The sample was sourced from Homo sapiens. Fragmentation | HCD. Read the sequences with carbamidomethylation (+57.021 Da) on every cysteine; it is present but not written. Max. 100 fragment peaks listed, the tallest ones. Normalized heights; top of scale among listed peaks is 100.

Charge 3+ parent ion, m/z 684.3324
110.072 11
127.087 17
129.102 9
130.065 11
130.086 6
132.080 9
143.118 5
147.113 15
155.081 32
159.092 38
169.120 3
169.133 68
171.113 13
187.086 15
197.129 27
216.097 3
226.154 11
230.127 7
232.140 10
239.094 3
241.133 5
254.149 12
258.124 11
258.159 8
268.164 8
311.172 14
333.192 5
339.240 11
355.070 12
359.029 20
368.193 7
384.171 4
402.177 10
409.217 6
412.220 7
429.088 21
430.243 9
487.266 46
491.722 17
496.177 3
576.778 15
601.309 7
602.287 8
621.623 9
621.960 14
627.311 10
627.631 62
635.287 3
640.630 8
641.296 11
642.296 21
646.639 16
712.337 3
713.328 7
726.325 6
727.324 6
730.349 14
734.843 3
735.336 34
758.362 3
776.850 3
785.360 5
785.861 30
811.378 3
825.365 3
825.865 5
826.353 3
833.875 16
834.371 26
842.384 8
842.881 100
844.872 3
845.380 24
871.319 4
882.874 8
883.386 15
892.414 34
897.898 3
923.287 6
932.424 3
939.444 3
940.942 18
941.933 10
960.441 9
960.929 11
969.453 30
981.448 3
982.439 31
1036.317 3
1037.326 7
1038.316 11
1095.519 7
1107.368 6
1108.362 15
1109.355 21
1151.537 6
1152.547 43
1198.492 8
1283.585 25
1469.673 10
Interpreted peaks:
* 147.113 = y1+
* 333.192 = y2+
* 430.243 = y3+
* 487.266 = y4+
* 730.349 = y6+
* 845.380 = y7+
* 982.439 = y8+
* 491.722 = y8++
* 1095.519 = y9+
* 1152.547 = y10+
* 576.778 = y10++
* 1283.585 = y11+
* 642.296 = y11++
* 1469.673 = y12+
* 735.336 = y12++
* 785.861 = y13++
* 842.881 = y14++
* 892.414 = y15++
* 940.942 = y16++
* 627.631 = y16+++
* 969.453 = y17++
* 646.639 = y17+++
* 171.113 = b2+
* 268.164 = b3+
* 811.378 = b15++
* 129.102 = y1-H2O+
* 130.086 = y1-NH3+
* 713.328 = y6-NH3+
* 726.325 = y12-H2O++
* 776.850 = y13-H2O++
* 833.875 = y14-H2O++
* 834.371 = y14-NH3++
* 932.424 = y16-NH3++
* 960.441 = y17-H2O++
* 939.444 = b9-NH3+
* 143.118 = a2+
* 127.087 = int(GP-CO)
* 155.081 = int(GP)
* 169.133 = int(PV-CO)
* 197.129 = int(PV)
* 216.097 = int(NT)
* 254.149 = int(GPV)
* 311.172 = int(PVN)
* 368.193 = int(GPVN)
* 402.177 = int(NTW)
* 412.220 = int(PVNT)
* 496.177 = int(HDQN(deam))
* 110.072 = H immonium
* 159.092 = W immonium
Peptide candidates:
* IGPVNTWMGLHDQN(deam)GPWK (prob. 85%)
* IGPVNTWMGLHDQ(deam)NGPWK (prob. 10%)
The doubt is over which residue is modified.
PTMs: deamidation on N14
Matched intensity: 70%
Bond coverage: 16 of 17
Source protein: Asialoglycoprotein receptor 1 (ASGR1, P07306)
Protein positions: 205-222
Taxon: Homo sapiens
Measured neutral mass: 2049.975 Da
Order taken from the database: Q13-N14